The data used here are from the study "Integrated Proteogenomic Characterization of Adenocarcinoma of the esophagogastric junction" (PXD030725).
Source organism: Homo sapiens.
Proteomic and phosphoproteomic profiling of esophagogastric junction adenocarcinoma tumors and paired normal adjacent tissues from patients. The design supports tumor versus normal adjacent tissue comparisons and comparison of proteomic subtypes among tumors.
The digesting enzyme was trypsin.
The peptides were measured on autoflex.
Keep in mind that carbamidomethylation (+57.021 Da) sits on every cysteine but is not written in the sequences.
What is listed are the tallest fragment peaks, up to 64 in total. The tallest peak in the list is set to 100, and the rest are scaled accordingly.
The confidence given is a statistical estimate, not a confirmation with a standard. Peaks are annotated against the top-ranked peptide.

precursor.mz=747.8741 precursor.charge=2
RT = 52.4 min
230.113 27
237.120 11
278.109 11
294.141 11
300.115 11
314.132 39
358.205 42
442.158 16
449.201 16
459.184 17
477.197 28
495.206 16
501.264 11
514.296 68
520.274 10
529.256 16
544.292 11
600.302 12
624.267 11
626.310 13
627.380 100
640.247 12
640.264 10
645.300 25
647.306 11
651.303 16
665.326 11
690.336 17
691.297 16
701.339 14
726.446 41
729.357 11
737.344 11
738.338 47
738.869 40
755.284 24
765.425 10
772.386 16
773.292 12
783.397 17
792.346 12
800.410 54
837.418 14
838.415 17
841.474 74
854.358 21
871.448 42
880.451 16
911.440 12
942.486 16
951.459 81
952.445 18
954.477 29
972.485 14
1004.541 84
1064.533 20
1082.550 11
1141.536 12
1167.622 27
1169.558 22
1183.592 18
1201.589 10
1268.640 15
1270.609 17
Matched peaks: 294.141 = y2, 529.256 = b4, 600.302 = b5, 701.339 = b6, 800.410 = b7, 871.448 = b8, 972.485 = b9, 1201.589 = b11, 665.326 = b12^2+, 954.477 = b9-H2O, 1082.550 = b10-H2O, 1183.592 = b11-H2O, 501.264 = a4, 738.869 = prec-H2O^2+
Possible sequences: {"IMFHATVATQTQF": 0.99}
PTMs: none | Elemental formula: C68H103N17O19S | Theoretical neutral mass: 1493.7337 Da | Backbone bonds with an ion: 8 of 12 | Protein match: Gamma-interferon-inducible protein 16 (IFI16, Q16666) | Protein's organism: Homo sapiens | Neutral mass: 1493.734 Da | Residues the ladder does not order: I1-H4, Q10-T11